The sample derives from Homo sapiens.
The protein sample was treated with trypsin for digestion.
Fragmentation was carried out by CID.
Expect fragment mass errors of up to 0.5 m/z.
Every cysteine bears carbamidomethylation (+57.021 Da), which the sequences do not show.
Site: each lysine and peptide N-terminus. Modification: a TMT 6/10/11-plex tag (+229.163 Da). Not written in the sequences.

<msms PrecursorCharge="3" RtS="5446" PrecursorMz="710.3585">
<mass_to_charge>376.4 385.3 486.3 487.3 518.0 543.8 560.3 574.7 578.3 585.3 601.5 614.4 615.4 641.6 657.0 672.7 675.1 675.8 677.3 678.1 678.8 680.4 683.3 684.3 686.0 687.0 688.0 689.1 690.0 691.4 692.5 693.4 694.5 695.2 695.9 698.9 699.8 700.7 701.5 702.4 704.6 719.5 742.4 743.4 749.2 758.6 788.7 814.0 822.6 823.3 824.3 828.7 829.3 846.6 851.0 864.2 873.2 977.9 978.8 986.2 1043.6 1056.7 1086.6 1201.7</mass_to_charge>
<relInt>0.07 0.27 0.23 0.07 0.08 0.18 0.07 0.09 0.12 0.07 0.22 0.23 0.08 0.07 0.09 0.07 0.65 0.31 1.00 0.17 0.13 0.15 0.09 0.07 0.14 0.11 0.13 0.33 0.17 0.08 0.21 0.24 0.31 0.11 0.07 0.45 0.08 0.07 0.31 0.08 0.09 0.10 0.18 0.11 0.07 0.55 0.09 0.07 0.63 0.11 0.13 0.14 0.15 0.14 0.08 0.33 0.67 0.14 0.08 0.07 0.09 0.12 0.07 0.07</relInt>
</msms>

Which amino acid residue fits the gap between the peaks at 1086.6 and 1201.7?
The two peaks differ by 115.1; this matches aspartate (D), residue mass 115.0.

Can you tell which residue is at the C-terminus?
R = arginine.

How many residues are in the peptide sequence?
16 residues in total.

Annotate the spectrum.
385.3 → y3 +PLR
486.3 → y4 +T
614.4 → y5 +Q
742.4 → y6 +Q
1043.6 → y8 +DW
689.1 → y11^2 +FGE
1086.6 → b8
543.8 → b8^2
1201.7 → b9 +D
601.5 → b9^2
694.5 → b10^2 +W
758.6 → b11^2 +Q
822.6 → b12^2 +Q
873.2 → b13^2 +T
977.9 → b15^2 +PL
864.2 → b13-18^2
704.6 → parent-18^3
487.3 → y4 13C
743.4 → y6 13C

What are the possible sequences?
HLGDTFGEDWQQTPLR
Probability correct: 0.99

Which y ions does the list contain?
y3, y4, y5, y6, y8 and y11.

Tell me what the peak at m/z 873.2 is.
m/z: 873.2 | Ion: b13^2 | Description: the first 13 residues (HLGDTFGEDWQQT), charge 2+

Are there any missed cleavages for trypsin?
The peptide contains none.